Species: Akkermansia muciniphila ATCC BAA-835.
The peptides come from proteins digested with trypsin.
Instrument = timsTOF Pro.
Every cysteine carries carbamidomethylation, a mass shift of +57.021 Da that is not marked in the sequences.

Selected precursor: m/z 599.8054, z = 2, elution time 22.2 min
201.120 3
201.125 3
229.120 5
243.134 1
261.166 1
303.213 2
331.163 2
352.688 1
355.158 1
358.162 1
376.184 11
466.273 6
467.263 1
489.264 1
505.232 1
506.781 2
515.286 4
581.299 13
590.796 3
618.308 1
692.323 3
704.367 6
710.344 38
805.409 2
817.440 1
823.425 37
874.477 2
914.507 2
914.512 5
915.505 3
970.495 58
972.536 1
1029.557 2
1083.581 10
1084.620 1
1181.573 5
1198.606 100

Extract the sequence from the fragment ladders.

Precursor: m/z 599.8054; charge: 2+; neutral mass: 1197.596 Da.

y ions in order from the C-terminus, measured from water plus a proton (19.018):
y2 303.213: +284.195 = a gap, perhaps K + R
y3 466.273: +163.060 = Y
y4 581.299: +115.026 = D
y5 710.344: +129.045 = E
y6 823.425: +113.081 = L/I
y7 970.495: +147.070 = F
y8 1083.581: +113.086 = L/I
MH+ minus the last y ion: 115.02 = D

b ions: N-terminus first, starting mass one proton (1.007):
b2 229.120: +228.113 = a gap, perhaps D + L/I, or E + V, or M + P
b3 376.184: +147.064 = F
b4 489.264: +113.080 = L/I
b5 618.308: +129.044 = E

These singly charged ions give only part of the sequence: DLFLEDY<284.195>. Leu and Ile weigh the same, so both are written L.

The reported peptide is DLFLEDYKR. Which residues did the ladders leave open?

284.195 Da is KR, whose residues add up to 284.196.
The whole peptide comes to 1197.603 Da, against 1197.596 measured.

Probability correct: 99%
Ions assigned: 201.125 -> a2; 229.120 -> b2; 243.134 -> int LE; 303.213 -> y2; 376.184 -> b3; 466.273 -> y3; 489.264 -> b4; 581.299 -> y4; 590.796 -> prec-H2O²⁺; 618.308 -> b5; 692.323 -> y5-H2O; 710.344 -> y5; 805.409 -> y6-H2O; 823.425 -> y6; 970.495 -> y7; 1083.581 -> y8; 1198.606 -> prec